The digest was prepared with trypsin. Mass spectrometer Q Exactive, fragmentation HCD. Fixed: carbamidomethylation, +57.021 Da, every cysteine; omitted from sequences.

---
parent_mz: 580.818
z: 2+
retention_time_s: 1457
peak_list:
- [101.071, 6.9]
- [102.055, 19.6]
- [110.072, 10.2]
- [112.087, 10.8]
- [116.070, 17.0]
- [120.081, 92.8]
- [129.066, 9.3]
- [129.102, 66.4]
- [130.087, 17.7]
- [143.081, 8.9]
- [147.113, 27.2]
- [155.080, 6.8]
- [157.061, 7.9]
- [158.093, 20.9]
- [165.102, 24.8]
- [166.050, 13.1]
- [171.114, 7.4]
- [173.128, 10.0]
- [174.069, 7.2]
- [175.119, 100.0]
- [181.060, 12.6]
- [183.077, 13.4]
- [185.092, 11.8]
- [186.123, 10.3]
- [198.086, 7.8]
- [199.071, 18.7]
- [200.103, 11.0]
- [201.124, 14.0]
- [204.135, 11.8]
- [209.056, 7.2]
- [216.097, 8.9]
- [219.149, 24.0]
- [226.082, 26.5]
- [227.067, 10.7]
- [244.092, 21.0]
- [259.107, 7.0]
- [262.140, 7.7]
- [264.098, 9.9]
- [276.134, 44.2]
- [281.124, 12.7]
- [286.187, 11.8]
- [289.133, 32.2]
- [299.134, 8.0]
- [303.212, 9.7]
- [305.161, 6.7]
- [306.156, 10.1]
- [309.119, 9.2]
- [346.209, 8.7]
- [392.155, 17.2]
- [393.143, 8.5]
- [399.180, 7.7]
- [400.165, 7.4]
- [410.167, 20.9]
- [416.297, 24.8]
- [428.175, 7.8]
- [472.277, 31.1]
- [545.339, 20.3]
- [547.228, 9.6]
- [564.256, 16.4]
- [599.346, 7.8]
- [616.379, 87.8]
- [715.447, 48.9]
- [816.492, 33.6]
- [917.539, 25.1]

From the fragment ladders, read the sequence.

The uncharged mass of the precursor at m/z 580.818 (2+) is 1159.621 Da.

Reading from the C-terminal end, the y series starts at water plus a proton (19.018):
y1 175.119: +156.101 = R
y2 303.212: +128.093 = K
y3 416.297: +113.085 = L/I
y4 545.339: +129.042 = E
y5 616.379: +71.040 = A
y6 715.447: +99.068 = V
y7 816.492: +101.045 = T
y8 917.539: +101.047 = T
Step from the last y ion to MH+: 243.09 = a mass that would fit D + Q, or E + N, or G + W

Partial sequence: (243.09 Da)TTVAELKR. L is written for L/I.

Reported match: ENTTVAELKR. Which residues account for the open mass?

243.09 Da is EN, whose residues add up to 243.086.
Calculated mass 1159.620 Da; observed 1159.621 Da.

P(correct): 99%
Fragment assignments: y1 at 175.12, y5 at 616.38, y6 at 715.45, y7 at 816.49, b2-H2O at 226.08, y8 at 917.54, y3 at 416.30, b2 at 244.09, y1-NH3 at 158.09, y4 at 545.34, a1 at 102.06, y2-NH3 at 286.19, imm(R-NH3) at 112.09, b2-NH3 at 227.07, y2 at 303.21, a2 at 216.10, b4-H2O at 428.18, y5-NH3 at 599.35